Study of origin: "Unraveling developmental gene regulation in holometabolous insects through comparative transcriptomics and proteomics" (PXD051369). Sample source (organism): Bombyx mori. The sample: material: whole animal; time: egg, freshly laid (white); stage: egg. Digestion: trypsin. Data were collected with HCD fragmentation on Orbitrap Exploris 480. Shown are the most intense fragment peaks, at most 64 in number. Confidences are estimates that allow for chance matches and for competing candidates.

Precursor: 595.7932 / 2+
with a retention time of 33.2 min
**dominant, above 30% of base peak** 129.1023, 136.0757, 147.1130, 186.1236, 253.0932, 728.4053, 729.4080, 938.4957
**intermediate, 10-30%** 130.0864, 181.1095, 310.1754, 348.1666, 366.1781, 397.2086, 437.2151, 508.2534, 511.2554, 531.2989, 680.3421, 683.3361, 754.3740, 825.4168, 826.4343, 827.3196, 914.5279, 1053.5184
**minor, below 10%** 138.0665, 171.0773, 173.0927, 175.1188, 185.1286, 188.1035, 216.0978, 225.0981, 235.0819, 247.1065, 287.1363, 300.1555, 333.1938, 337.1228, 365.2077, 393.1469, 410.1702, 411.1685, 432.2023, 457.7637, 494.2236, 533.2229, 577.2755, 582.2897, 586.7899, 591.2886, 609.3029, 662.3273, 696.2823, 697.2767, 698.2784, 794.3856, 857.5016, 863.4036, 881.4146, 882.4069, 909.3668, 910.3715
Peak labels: 147.11: y1, 310.18: y2, 397.21: y3, 511.26: y4, 582.29: y5, 683.34: y6, 754.37: y7, 825.42: y8, 938.50: y9, 1053.52: y10, 253.09: b2, 366.18: b3, 437.22: b4, 508.25: b5, 609.30: b6, 680.34: b7, 794.39: b8, 881.41: b9, 129.10: y1-H2O, 130.09: y1-NH3, 494.22: y4-NH3, 235.08: b2-H2O, 348.17: b3-H2O, 591.29: b6-H2O, 662.33: b7-H2O, 863.40: b9-H2O, 432.20: b9-H2O²⁺, 225.10: a2, 586.79: precursor-H2O²⁺, 173.09: internal AT, 185.13: internal IA, 287.14: internal TAN, 300.16: internal DIA, 136.08: Imm-Y
Interpretation: HDIAATANSYK [high, 99%]
Elemental formula: C51H79N15O18 | Monoisotopic mass: 1189.5728 Da | Explained intensity: 64% | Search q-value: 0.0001 | Protein: Aconitate hydratase, mitochondrial (A0A8R1WL36) | Protein's organism: Bombyx mori | Order not fixed by the main ion series: none